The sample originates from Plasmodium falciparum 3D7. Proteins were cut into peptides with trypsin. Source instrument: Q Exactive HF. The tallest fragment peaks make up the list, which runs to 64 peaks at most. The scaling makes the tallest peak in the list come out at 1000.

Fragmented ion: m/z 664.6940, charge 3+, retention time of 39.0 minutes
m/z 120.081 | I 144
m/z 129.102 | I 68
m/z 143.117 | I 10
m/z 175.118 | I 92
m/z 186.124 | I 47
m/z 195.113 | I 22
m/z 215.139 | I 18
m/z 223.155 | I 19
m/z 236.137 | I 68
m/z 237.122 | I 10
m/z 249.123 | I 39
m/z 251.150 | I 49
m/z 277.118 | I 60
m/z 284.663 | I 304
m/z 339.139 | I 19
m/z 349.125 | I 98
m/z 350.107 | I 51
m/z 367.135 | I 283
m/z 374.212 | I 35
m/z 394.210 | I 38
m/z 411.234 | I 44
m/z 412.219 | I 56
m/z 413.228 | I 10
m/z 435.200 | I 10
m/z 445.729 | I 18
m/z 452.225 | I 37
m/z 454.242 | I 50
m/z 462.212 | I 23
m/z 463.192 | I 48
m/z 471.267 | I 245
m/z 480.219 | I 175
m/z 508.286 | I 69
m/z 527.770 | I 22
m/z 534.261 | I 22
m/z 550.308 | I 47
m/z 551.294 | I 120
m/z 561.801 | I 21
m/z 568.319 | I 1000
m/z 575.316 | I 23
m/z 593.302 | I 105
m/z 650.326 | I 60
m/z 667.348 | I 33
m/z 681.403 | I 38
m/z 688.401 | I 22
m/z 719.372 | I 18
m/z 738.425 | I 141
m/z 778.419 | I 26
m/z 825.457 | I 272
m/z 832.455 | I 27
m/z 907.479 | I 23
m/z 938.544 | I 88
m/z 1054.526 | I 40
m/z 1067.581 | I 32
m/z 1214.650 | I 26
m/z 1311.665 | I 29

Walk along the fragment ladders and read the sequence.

The precursor at m/z 664.6940, charge 3+, has a neutral mass of 1991.060 Da.

Take water plus a proton (19.018) as the start and read the y series from the C-terminus:
y1 175.118: +156.100 = R
y3 374.212: +199.094 = a gap (could be A + Q, in either order)
y4 471.267: +97.055 = P
y5 568.319: +97.052 = P
y6 681.403: +113.084 = L/I
y7 738.425: +57.022 = G
y8 825.457: +87.032 = S
y9 938.544: +113.087 = L/I
y10 1067.581: +129.037 = E
y11 1214.650: +147.069 = F
Subtracting the last y ion from MH+: 777.42 = a gap (residues unknown)

Here is the b series, read from the N-terminus and starting from a proton (1.007):
b 367.135: +366.128 = a gap (residues unknown)
b 480.219: +113.084 = L/I
b 593.302: +113.083 = L/I
b 650.326: +57.024 = G
b 778.419: +128.093 = K
b 1054.526: +276.107 = a gap (could be E + F, in either order)
b 1311.665: +257.139 = a gap (could be E + K, or R + T, in either order)

Reading, N- to C-terminus: [366.128 Da]LLGKFELSGLPP[199.094 Da]R (unresolved stretches are given as masses). L = Leu or Ile.

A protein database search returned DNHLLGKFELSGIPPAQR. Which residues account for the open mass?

Gap 366.128 -> DNH (366.129)
Gap 199.094 -> AQ (199.096)
Whole peptide: calculated 1991.059 Da, measured 1991.060.

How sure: 99%
Explained peaks: imm(F) 120.08; y1 175.12; GK internal 186.12; PP internal 195.11; HL-28 internal 223.16; y4^2 236.14; FE-28 internal 249.12; HL internal 251.15; FE internal 277.12; y5^2 284.66; a3 339.14; b3-18 349.13; b3-17 350.11; b3 367.14; y3 374.21; PPAQ internal 394.21; y8^2 413.23; a4 452.23; y4-17 454.24; b4-18 462.21; b4-17 463.19; y4 471.27; b4 480.22; b9^2 527.77; y5-17 551.29; y5 568.32; b5 593.30; b6 650.33; y6 681.40; y7 738.43; b7 778.42; y8 825.46; b8-18 907.48; y9 938.54; b9 1054.53; y10 1067.58; y11 1214.65; b12 1311.67